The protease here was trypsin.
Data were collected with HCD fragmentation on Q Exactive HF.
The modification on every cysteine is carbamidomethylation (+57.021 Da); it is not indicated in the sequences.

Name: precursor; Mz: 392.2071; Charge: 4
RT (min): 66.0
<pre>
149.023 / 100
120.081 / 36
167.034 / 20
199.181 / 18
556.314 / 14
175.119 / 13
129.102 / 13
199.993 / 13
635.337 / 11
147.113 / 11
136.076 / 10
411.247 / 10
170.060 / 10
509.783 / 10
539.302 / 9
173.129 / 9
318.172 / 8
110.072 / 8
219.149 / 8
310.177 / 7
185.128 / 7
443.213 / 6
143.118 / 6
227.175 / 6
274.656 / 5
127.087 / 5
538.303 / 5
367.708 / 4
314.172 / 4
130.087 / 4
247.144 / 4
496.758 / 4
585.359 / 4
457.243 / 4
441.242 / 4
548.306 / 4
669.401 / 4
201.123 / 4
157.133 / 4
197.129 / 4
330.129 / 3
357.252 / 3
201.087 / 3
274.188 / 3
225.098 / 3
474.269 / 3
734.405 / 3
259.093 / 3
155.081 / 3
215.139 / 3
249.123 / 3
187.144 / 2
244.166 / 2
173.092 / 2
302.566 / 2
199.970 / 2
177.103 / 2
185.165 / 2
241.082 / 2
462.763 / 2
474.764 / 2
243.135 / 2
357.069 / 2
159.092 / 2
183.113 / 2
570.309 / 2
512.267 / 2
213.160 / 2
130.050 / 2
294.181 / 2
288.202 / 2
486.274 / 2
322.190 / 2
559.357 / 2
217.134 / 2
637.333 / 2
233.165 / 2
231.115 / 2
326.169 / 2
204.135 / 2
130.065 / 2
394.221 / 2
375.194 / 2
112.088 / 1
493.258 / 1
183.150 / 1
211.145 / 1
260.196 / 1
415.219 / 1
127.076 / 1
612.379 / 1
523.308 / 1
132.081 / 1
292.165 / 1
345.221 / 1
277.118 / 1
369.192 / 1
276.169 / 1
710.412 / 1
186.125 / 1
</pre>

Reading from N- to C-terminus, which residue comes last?
R = arginine.

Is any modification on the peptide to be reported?
The answer is no.

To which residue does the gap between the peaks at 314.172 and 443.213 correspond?
They sit 129.041 apart, and that matches glutamate (E) (residue mass 129.043).

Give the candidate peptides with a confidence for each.
IAEELEFVSHHVR - 99%

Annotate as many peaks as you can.
m/z 175.119: y1 +R
m/z 274.188: y2 +V
m/z 411.247: y3 +H
m/z 548.306: y4 +H
m/z 274.656: y4^2
m/z 635.337: y5 +S
m/z 318.172: y5^2
m/z 734.405: y6 +V
m/z 367.708: y6^2
m/z 441.242: y7^2 +F
m/z 185.128: b2 +IA
m/z 314.172: b3 +E
m/z 443.213: b4 +E
m/z 394.221: y3-NH3
m/z 496.758: y8-H2O^2
m/z 157.133: a2
m/z 415.219: a4
m/z 330.129: int AEE
m/z 110.072: immonium H
m/z 112.088: immonium R-NH3
m/z 120.081: immonium F

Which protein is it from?
Histone acetyltransferase (GEV33_013481, A0A8J6H8F5), residues 1375 to 1387.

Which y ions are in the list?
y1, y2, y3, y4, y5, y6 and y7.

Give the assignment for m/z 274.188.
m/z: 274.188 | Ion: y2 | Description: the last 2 residues (VR), charge 1+